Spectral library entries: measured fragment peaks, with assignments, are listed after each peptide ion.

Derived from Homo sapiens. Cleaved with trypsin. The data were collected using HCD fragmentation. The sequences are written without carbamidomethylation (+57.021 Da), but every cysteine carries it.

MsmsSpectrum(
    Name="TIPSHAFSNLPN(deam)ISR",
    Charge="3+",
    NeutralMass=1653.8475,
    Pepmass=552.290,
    ms2=[(110.0713, 12, "immonium H"), (142.1224, 5), (143.1174, 4), (175.1186, 5, "y1"), (187.1438, 100, "a2"), (209.1030, 6, "int HA"), (213.0866, 3, "int PN(deam)"), (215.1387, 15, "b2"), (225.0974, 3, "int SH"), (262.1507, 3, "y2"), (294.1600, 14, "y5++"), (304.1395, 6, "int PSH-H2O"), (322.1505, 6, "int PSH"), (324.1292, 9), (365.1926, 3), (371.1682, 3), (375.2341, 22, "y3"), (393.1872, 11, "int PSHA"), (490.2611, 11, "y4"), (540.2565, 6, "int PSHAF"), (570.2885, 3, "y5-NH3"), (587.3138, 64, "y5"), (627.2868, 3, "int PSHAFS"), (628.8212, 14, "y11++"), (662.3248, 3), (672.3369, 5, "y12++"), (700.3974, 5, "y6"), (703.3502, 3), (711.8582, 3, "y13-H2O++"), (712.3540, 5, "y13-NH3++"), (720.8632, 22, "y13++"), (723.3188, 4), (741.3294, 14), (814.4406, 6, "y7"), (854.4130, 9), (901.4716, 17, "y8"), (937.4530, 3, "b9-H2O"), (955.4637, 6, "b9"), (1048.5403, 23, "y9"), (1119.5780, 18, "y10")]
)
ID confidence: very high

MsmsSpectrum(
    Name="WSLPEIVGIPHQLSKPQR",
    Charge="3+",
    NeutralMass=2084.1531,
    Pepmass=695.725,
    ms2=[(110.0681, 9), (120.0773, 14), (130.0614, 27), (159.0872, 43), (175.1142, 10), (199.1025, 13), (227.0970, 44), (235.1130, 8), (239.0758, 9), (246.1177, 9), (256.1018, 56), (257.0880, 13), (274.1127, 33), (340.1855, 43, "int LPE"), (369.1902, 33, "b3-H2O"), (395.2023, 12), (400.2289, 20, "y3"), (438.1717, 14), (439.2547, 9, "int PEIV"), (496.2755, 23, "int PEIVG"), (545.8079, 64, "y9++"), (566.9919, 26, "y15+++"), (581.3646, 11), (609.3602, 16, "int PEIVGI"), (615.3553, 12, "y5"), (630.8596, 26, "y11++"), (680.3950, 31, "y12++"), (728.4384, 15, "y6"), (736.9359, 27, "y13++"), (749.3910, 11), (765.3857, 14), (770.3810, 10), (801.4567, 13, "y14++"), (849.9833, 81, "y15++"), (856.4983, 14, "y7"), (864.4548, 8, "b8-H2O"), (906.5266, 11, "y16++"), (961.5067, 16), (1090.6086, 100, "y9"), (1260.7131, 19, "y11")]
)
ID confidence: very high